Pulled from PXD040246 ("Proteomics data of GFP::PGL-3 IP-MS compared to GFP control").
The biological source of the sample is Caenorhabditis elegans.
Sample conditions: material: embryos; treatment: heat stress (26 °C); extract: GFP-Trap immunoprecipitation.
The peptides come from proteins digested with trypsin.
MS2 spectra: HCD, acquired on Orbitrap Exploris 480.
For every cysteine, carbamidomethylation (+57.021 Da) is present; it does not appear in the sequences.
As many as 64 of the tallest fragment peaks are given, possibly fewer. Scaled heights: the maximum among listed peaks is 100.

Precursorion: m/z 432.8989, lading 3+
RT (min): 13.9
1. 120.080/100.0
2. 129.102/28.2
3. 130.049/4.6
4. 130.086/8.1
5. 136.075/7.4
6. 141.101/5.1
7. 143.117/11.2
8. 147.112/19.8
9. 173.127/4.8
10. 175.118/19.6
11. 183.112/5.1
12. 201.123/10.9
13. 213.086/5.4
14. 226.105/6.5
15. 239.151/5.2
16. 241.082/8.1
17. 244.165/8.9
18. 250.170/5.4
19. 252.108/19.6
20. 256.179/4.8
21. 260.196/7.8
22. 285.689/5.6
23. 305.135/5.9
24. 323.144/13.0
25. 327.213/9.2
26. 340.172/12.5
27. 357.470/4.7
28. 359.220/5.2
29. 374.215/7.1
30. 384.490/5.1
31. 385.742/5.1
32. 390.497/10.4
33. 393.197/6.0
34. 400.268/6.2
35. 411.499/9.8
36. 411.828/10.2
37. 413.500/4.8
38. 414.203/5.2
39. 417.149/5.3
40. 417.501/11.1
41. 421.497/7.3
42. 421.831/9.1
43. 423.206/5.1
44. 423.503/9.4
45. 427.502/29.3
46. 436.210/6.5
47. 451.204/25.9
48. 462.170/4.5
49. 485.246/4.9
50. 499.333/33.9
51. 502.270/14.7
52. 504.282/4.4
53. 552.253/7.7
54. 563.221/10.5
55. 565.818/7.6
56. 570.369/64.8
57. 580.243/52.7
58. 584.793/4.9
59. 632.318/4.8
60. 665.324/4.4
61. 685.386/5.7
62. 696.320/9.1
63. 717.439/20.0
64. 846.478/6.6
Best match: HNAQEFAVRPK
Confidence: 99%
Next best: nothing close
PTMs: none | Formula: C57H89N19O16 | Calculated monoisotopic mass: 1295.6735 Da | Share of listed intensity explained: 59% | Cleavages seen: 9 of 10 | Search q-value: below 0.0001 | From protein: Piwi-like protein ergo-1 (ergo-1, O61931) | Species: Caenorhabditis elegans | Precursor neutral mass: 1295.675 Da | Stretches of unproven order: H1-N2
Matched peaks: imm F 120.08, y1-H2O 129.10, y1-NH3 130.09, y1 147.11, b4²⁺ 226.11, y2 244.17, y4²⁺ 250.17, b2 252.11, y5²⁺ 285.69, b3-H2O 305.14, b3 323.14, int(AVR) 327.21, y6²⁺ 359.22, y3 400.27, a4 423.21, b4 451.20, y4 499.33, a5 552.25, b5-NH3 563.22, y5 570.37, b5 580.24, y6 717.44, y7 846.48